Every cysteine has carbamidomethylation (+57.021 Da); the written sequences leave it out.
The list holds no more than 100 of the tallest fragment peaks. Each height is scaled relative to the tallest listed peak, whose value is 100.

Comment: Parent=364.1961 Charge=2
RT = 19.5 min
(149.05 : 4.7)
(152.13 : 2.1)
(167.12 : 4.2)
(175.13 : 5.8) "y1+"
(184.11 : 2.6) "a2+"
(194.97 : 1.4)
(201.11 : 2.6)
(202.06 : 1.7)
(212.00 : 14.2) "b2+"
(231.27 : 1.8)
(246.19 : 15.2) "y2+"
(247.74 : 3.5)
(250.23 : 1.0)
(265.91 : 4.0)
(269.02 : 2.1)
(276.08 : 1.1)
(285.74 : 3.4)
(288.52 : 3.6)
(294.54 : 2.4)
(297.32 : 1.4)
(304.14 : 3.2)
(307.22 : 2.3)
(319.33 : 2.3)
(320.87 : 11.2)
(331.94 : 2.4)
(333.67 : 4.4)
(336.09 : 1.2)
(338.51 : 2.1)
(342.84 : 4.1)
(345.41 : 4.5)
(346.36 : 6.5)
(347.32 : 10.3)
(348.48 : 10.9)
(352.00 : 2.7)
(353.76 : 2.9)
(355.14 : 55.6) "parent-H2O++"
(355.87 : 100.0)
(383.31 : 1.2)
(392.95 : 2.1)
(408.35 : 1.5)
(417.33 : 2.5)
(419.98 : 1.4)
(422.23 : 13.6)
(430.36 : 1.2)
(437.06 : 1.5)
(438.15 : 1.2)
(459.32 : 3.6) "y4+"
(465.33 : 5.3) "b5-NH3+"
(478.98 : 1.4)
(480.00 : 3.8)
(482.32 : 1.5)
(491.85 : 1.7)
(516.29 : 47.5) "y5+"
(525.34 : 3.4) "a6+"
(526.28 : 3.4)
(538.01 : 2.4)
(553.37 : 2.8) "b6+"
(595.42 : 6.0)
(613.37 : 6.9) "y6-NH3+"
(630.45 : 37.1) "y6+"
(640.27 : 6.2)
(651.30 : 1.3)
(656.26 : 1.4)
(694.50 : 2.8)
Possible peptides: {"PNGNVAR": "99%"}
Chemical formula: C29H50N12O10
Calculated monoisotopic mass: 726.3773 Da
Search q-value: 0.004
Source protein: Uncharacterized protein (NCL1_55217, A0A8X6NGN0)
Location: 97-103
Observed mass: 726.378 Da
Cleavage: one end was not made by the enzyme

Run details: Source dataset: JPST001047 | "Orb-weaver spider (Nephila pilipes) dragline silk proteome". Sample from Nephila pilipes. Experimental condition: material: dragline silk. enzyme=trypsin. MS/MS acquired on LTQ Orbitrap. Fragments were measured at unit resolution, so match them within 0.5 m/z.